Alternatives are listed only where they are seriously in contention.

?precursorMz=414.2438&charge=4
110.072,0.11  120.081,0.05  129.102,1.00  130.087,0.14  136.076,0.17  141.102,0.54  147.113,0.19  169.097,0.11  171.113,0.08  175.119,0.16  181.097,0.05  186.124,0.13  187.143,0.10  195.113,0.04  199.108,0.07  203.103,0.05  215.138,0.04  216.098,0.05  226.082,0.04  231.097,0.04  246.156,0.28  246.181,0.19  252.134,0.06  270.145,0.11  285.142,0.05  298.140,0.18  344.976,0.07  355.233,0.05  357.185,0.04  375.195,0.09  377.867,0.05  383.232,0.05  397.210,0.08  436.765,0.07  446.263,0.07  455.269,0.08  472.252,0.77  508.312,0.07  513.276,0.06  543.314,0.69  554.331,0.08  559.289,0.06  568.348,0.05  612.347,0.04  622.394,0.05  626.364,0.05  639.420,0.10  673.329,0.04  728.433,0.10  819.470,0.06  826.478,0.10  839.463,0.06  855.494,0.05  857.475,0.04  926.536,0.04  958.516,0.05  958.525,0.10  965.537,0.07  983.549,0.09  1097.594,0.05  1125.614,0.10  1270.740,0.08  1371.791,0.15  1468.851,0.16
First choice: [Carbamidomethyl]-KPTAIKTEGKPAEVK
Match confidence: favoured, 80%
Not ruled out: K[Carbamidomethyl]PTAIKTEGKPAEVK, outside chance, 10%
Too few site-determining ions to place the modification firmly.
Neutral mass: 1652.946 Da
Assignments for the leading candidate:
- y1+, 147.113
- y2+, 246.181
- y4+, 446.263
- y5+, 543.314
- y7+, 728.433
- y8+, 857.475
- y9+, 958.516
- y12+, 1270.740
- y13+, 1371.791
- y14+, 1468.851
- b1+, 186.124
- b4+, 455.269
- b5+, 568.348
- b8+, 926.536
- b9+, 983.549
- y1-H2O+, 129.102
- y1-NH3+, 130.087
- y8-H2O+, 839.463
- b9-H2O+, 965.537
- int. PTA-H2O, 252.134
- int. PTA, 270.145
- int. PAE, 298.140
- int. PTAI, 383.232
- int. PAEV, 397.210

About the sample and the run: Sample organism: Homo sapiens. Recorded for this sample: strain: LN308 glioblastoma cell line; material: conditioned medium (secretome); medium: serum-free DMEM; extract: ethanol-precipitated proteins, tryptic digest. Protein digestion was performed with trypsin. Which instrument? Q Exactive.